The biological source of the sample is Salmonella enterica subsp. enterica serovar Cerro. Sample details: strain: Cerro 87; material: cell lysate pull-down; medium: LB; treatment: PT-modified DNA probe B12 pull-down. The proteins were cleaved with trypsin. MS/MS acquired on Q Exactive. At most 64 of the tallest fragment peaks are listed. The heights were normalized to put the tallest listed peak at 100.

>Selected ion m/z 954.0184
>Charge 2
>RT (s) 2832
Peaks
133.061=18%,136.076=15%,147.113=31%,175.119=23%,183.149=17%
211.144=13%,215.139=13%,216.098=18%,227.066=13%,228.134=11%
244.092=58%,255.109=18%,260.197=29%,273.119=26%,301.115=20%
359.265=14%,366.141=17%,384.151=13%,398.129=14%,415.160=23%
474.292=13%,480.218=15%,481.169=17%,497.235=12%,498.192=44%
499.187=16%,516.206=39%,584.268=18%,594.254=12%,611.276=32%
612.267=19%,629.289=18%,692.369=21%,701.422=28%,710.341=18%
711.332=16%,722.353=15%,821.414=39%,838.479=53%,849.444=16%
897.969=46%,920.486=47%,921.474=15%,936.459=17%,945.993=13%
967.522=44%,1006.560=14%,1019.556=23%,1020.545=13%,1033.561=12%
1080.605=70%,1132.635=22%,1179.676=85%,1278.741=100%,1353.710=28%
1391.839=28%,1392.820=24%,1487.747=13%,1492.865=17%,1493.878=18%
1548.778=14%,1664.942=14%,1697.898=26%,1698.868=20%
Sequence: DQGNTIVVIEHNLDVIK
Conf.: high, 99%
Modifications: none
Chemical formula: C83H139N23O28
Explained intensity: 59%
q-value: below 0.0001
Stretches of unproven order: D1-Q2, N12-L13
Fragment matches: [(147.113, "y1"), (215.139, "internal TI"), (216.098, "a2"), (227.066, "b2-NH3"), (228.134, "internal NL"), (244.092, "b2"), (260.197, "y2"), (273.119, "a3"), (301.115, "b3"), (359.265, "y3"), (398.129, "b4-NH3"), (415.160, "b4"), (474.292, "y4"), (480.218, "internal HNLD"), (498.192, "b5-H2O"), (516.206, "b5"), (611.276, "b6-H2O"), (612.267, "b6-NH3"), (629.289, "b6"), (701.422, "y6"), (710.341, "b7-H2O"), (711.332, "b7-NH3"), (838.479, "y7"), (967.522, "y8"), (1080.605, "y9"), (1179.676, "y10"), (1278.741, "y11"), (1391.839, "y12"), (1492.865, "y13"), (1493.878, "y13 13C"), (1548.778, "b14")]